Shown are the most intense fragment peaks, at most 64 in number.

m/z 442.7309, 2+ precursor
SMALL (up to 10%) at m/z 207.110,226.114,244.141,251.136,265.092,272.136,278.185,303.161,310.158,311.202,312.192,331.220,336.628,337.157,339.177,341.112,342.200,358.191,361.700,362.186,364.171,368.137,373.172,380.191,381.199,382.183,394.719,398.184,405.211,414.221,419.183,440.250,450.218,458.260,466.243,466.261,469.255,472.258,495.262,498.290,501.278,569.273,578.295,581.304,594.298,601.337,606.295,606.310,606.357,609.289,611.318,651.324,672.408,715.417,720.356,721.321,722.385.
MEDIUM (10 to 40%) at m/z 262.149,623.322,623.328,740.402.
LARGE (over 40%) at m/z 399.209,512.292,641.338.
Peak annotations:
226.114	b3-H2O+
244.141	y2-H2O+
262.149	y2+
342.200	VEL internal
361.700	y6-H2O++
373.172	b4+
380.191	ELH internal
381.199	y3-H2O+
382.183	y3-NH3+
399.209	y3+
405.211	y7-H2O++
414.221	y7++
495.262	y4-NH3+
512.292	y4+
623.328	y5-H2O+
641.338	y5+
722.385	y6-H2O+
740.402	y6+
Proposed sequence: GSVELHSR - 99%
PTMs: none
Formula: C36H61N13O13
Theoretical neutral mass: 883.4512 Da
Mass error: -4.4 ppm
Bond coverage: 6 of 7
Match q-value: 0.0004
Protein match: TonB-dependent outer membrane channel HutA (hutA, A0A0H3CA06)
Precursor neutral mass: 883.447 Da
Residues whose order the peaks leave open: S7-R8

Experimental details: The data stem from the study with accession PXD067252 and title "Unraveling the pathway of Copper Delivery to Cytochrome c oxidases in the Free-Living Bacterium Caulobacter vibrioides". Sample source (organism): Caulobacter vibrioides NA1000. Sample details: strain: NA1000; material: whole cells. Digestion was done with trypsin. The peptides were measured on timsTOF Pro.